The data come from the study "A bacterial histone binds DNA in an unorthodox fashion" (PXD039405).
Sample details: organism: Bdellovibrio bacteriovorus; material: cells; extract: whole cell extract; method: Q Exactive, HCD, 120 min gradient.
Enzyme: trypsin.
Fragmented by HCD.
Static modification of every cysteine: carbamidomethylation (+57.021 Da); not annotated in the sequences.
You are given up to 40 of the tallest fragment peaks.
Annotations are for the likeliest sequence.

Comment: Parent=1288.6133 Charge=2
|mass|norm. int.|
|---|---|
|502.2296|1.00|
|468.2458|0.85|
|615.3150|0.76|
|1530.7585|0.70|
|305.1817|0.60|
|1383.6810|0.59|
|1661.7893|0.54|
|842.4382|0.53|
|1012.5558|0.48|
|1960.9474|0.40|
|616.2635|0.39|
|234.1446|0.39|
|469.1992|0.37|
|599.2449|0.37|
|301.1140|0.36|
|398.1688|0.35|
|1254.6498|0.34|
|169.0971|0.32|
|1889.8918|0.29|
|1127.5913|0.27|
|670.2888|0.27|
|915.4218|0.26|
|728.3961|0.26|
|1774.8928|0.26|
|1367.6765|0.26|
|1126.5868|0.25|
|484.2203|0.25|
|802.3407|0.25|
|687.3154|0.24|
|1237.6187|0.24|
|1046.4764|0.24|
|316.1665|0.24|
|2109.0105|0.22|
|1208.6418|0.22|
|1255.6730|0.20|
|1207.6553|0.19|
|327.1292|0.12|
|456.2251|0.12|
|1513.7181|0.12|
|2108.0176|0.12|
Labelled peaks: 234.1446 is y2 +SK; 305.1817 is y3 +A; 468.2458 is y4 +Y; 615.3150 is y5 +F; 728.3961 is y6 +L; 842.4382 is y7 +N; 1012.5558 is y9 +GL; 1126.5868 is y10 +N; 1254.6498 is y11 +Q; 1383.6810 is y12 +E; 1530.7585 is y13 +F; 1661.7893 is y14 +M; 1774.8928 is y15 +L; 1889.8918 is y16 +D; 1960.9474 is y17 +A; 2108.0176 is y18 +F; 301.1140 is b3 +DAN; 398.1688 is b4 +P; 469.1992 is b5 +A; 616.2635 is b6 +F; 687.3154 is b7 +A; 802.3407 is b8 +D; 915.4218 is b9 +L; 1046.4764 is b10 +M; 2109.0105 is b19; 1237.6187 is y11-NH3; 1513.7181 is y13-NH3; 599.2449 is b6-NH3; 670.2888 is b7-NH3; 169.0971 is internal PA; 316.1665 is internal PAF; 502.2296 is internal PAFAD; 1127.5913 is y10+i
Assignment: DANPAFADLMFEQNGLNLFYASK (prob. 99%)
Modifications: none
Calculated mass: 2575.2053 Da
Intensity explained: 90%
Species: Bdellovibrio bacteriovorus
Neutral mass: 2575.212 Da